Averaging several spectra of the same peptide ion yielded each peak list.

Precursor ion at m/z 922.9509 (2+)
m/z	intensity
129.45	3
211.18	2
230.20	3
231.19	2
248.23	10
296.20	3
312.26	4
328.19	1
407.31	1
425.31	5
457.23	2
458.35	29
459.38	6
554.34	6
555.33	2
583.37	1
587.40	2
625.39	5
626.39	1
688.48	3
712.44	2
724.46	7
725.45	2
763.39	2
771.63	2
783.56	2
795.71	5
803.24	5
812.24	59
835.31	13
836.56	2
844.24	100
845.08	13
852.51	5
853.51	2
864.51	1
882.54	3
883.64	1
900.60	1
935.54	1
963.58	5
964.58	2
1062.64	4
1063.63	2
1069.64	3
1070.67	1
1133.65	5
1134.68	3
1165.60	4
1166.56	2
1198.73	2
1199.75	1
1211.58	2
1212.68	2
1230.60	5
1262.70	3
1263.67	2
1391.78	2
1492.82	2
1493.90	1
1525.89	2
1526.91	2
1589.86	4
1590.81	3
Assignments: 248.23 is y2 +TK, 458.35 is y4 +PL, 587.40 is y5 +E, 688.48 is y6 +T, 963.58 is y8 +QM[Oxidation], 1062.64 is y9 +V, 1133.65 is y10 +A, 1262.70 is y11 +E, 1589.86 is y14 +PTE, 795.71 is y14^2+, 844.24 is y15^2+ +P, 583.37 is b6, 882.54 is b9 +EAV, 230.20 is y2-H2O, 864.51 is b9-H2O, 1230.60 is a12, 835.31 is y7 or y15-H2O^2+, 459.38 is y4 iso1, 883.64 is b9 iso1, 964.58 is y8 iso1, 1063.63 is y9 iso1, 1134.68 is y10 iso1, 1263.67 is y11 iso1, 1590.81 is y14 iso1
Peptide call: ASPPTEEAVQM[Oxidation]TEPLTK - 0.99
Theoretical neutral mass: 1843.8873 Da; Explained intensity: 56%; Cleavages seen: 10 of 16; Residues the ladder does not order: A1-S2, P4-E6, Q10-M11, P14-L15, T16-K17

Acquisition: Taxon: Zea mays. Spectra were acquired by HCD fragmentation. Fragments were measured at unit resolution, so match them within 0.5 m/z.